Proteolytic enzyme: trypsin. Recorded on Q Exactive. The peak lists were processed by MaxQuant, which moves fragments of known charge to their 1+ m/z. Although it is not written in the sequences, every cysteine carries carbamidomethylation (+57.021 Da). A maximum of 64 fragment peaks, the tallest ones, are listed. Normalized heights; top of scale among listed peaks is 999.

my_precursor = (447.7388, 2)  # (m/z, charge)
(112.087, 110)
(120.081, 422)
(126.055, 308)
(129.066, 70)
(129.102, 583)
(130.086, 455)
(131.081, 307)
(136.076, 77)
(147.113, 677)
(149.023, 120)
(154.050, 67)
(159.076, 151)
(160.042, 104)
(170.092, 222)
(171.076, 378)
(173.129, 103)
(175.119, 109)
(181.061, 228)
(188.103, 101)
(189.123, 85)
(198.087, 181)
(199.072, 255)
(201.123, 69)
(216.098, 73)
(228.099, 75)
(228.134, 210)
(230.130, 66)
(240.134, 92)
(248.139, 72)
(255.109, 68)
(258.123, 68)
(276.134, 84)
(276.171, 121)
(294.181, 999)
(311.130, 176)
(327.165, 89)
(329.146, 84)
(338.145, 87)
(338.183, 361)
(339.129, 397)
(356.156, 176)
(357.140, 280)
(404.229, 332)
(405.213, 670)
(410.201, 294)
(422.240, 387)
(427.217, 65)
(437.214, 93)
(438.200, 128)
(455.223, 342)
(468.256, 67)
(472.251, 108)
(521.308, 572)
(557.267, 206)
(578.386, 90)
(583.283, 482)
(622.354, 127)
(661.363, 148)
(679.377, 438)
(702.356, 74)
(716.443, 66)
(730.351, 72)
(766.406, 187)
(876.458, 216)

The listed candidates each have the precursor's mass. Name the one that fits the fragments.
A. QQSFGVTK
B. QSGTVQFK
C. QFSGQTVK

Option B. Ion types: b and y; matched: 2 for A, 8 for B and 3 for C.

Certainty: 99%
Peak assignments:
147.113	y1+
294.181	y2+
422.240	y3+
521.308	y4+
622.354	y5+
679.377	y6+
766.406	y7+
216.098	b2+
129.102	y1-H2O+
130.086	y1-NH3+
276.171	y2-H2O+
404.229	y3-H2O+
405.213	y3-NH3+
661.363	y6-H2O+
198.087	b2-H2O+
199.072	b2-NH3+
255.109	b3-H2O+
356.156	b4-H2O+
357.140	b4-NH3+
455.223	b5-H2O+
583.283	b6-H2O+
730.351	b7-H2O+
188.103	a2+
131.081	int. GT-CO
159.076	int. GT
173.129	int. TV-CO
201.123	int. TV
228.134	int. VQ
248.139	int. QF-CO
276.134	int. QF
120.081	imm F